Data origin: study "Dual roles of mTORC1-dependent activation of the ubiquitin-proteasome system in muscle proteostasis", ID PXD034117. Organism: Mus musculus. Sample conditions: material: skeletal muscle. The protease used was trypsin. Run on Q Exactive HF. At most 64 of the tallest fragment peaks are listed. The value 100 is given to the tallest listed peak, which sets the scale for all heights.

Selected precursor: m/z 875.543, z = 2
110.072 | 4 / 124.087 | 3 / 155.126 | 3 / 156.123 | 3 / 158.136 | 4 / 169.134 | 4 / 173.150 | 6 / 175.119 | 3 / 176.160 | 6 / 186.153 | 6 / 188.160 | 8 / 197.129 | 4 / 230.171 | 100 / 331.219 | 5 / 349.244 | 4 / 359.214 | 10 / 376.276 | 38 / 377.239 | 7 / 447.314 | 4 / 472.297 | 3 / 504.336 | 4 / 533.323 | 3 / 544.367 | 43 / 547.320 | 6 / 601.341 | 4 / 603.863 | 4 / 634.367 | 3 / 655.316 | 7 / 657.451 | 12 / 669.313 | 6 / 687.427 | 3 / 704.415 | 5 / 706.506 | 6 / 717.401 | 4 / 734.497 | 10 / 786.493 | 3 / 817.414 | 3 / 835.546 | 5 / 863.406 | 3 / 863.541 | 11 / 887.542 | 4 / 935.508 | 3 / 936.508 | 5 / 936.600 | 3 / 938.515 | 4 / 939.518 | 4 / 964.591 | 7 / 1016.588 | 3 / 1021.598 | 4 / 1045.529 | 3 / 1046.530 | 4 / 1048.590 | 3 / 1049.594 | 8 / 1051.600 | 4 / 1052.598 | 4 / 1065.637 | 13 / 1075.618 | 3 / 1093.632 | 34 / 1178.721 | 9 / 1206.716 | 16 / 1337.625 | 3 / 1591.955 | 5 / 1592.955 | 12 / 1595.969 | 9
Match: [+229.1629]-FK[+229.1629]ETELPAK[+229.1629]
Estimated probability: 99%
Modifications: a TMT 6/10/11-plex tag on the N-terminus, a TMT 6/10/11-plex tag on K2 and a TMT 6/10/11-plex tag on K9
Explained intensity: 66%
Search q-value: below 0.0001
Species: Mus musculus
Neutral mass: 1749.071 Da
Annotation: tag ion (230.171), y3 (544.367), y1 (376.276), b5 (1093.632), b6 (1206.716), a5 (1065.637), y4 (657.451), b3 (863.541), b2 (734.497), a6 (1178.721), b1 (377.239), b4 (964.591), b5++ (547.320), a2 (706.506), a3 (835.546), y6 (887.542), a1 (349.244), y2 (447.314), int(K[+229.1629]ETE) (717.401), b6++ (603.863), y7 (1016.588), y8++ (687.427), a4 (936.600), y5 (786.493), b5-H2O (1075.618)